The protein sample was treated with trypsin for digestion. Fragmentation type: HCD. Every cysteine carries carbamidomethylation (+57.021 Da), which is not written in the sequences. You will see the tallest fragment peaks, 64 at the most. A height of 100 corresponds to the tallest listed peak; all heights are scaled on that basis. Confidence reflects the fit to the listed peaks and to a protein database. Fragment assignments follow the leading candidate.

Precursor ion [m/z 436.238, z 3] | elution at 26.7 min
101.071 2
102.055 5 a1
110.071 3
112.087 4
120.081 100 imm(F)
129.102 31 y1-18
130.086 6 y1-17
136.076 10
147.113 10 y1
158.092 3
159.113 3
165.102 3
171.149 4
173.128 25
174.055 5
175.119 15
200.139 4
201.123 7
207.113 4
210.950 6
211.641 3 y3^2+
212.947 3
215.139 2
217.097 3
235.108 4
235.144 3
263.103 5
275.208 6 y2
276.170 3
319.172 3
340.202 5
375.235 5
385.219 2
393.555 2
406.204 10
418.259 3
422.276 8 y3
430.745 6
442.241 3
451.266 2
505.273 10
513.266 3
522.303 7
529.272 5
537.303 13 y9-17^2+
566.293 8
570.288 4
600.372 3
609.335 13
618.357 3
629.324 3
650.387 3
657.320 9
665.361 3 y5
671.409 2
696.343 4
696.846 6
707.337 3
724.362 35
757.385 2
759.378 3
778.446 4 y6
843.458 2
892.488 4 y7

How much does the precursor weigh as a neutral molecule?
Evaluating 3 × (m/z − 1.00728) gives 1305.692 Da.

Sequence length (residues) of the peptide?
Its length is 11 residues.

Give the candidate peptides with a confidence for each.
ESVVNLENFKK
P(correct): 99%

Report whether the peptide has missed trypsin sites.
Missed cleavage count: 1; located after K10.